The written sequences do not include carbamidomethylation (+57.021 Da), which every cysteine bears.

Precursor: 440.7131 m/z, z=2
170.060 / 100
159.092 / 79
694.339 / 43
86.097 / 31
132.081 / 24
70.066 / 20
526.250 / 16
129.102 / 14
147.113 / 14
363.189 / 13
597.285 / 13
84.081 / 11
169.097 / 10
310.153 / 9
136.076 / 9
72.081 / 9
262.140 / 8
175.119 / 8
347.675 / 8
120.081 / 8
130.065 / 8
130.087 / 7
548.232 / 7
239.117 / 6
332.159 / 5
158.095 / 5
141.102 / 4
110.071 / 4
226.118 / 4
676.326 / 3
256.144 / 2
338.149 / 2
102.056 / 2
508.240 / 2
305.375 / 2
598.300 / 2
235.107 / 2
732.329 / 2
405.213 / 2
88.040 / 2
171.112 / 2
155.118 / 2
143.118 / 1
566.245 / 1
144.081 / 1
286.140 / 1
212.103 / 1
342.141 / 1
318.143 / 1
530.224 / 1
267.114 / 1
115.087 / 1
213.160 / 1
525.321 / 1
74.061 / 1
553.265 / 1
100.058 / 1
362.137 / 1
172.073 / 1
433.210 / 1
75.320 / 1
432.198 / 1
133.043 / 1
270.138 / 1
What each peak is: imm(P) = 70.066, imm(T) = 74.061, imm(K-NH3) = 84.081, imm(D) = 88.040, y1-H2O = 129.102, y1-NH3 = 130.087, imm(Y) = 136.076, PA-CO internal = 141.102, y1 = 147.113, imm(W) = 159.092, PA internal = 169.097, AY internal = 235.107, a2 = 256.144, y2 = 262.140, PAY internal = 332.159, y6++ = 347.675, y3 = 363.189, p-NH3++ = 432.198, PAYT internal = 433.210, y4-H2O = 508.240, y4 = 526.250, PAYTD internal = 548.232, y5 = 597.285, y6-H2O = 676.326, y6 = 694.339
Candidate peptides:
1) WPAYTDK, probability 0.99
PTMs: none | Chemical formula: C42H57N9O12 | Error: -1.2 ppm | Matched intensity: 54% | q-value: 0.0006 | Taxon: Verticillium dahliae | Specificity: one end was not made by the enzyme | Order not shown by the fragments: none

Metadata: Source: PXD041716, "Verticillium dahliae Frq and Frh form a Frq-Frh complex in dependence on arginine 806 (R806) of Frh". Sample source (organism): Verticillium dahliae JR2. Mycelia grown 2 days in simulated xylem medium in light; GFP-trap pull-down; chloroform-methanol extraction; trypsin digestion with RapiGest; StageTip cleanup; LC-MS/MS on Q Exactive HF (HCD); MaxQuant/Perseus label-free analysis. Recorded for this sample: strain: JR2; material: mycelium; medium: simulated xylem medium; time: 2 days; extract: GFP pull-down eluate. Digested with trypsin. Spectra from Q Exactive HF. Multiply charged fragments may be listed at their singly charged m/z, since the data were charge-deconvoluted.